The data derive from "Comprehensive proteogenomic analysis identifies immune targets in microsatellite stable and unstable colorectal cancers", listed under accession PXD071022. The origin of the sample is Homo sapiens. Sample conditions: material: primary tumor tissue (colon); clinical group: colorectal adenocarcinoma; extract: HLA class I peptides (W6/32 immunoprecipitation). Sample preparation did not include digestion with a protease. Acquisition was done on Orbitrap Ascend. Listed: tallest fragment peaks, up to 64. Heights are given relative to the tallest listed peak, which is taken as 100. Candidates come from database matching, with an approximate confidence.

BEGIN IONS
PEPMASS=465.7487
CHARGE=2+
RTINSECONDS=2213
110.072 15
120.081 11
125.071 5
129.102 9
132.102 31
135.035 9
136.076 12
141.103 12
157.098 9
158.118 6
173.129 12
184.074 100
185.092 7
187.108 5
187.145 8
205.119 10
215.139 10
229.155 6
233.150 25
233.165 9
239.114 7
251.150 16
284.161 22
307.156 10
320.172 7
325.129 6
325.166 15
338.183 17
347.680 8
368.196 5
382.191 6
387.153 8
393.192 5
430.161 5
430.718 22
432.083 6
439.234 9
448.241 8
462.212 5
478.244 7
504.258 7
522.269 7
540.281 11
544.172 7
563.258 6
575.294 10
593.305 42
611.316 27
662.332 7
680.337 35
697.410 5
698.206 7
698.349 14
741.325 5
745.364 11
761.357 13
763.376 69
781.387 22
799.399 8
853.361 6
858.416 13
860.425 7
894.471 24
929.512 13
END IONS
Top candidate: SLHTTASTL
Confidence: firm, 99%
PTMs: none | Molecular formula: C39H67N11O15 | Error: +1.1 ppm | Bond coverage: 6 of 8 | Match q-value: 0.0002 | From protein: Palladin (PALLD, Q8WX93) | Position in protein: 1059-1067 | Species: Homo sapiens
Ions assigned: 110.072 is immonium H, 132.102 is y1, 173.129 is a2, 215.139 is y2-H2O, 233.150 is y2, 320.172 is b3-H2O, 338.183 is b3, 439.234 is b4, 522.269 is b5-H2O, 540.281 is b5, 611.316 is b6, 680.337 is b7-H2O, 698.349 is b7, 781.387 is b8-H2O, 799.399 is b8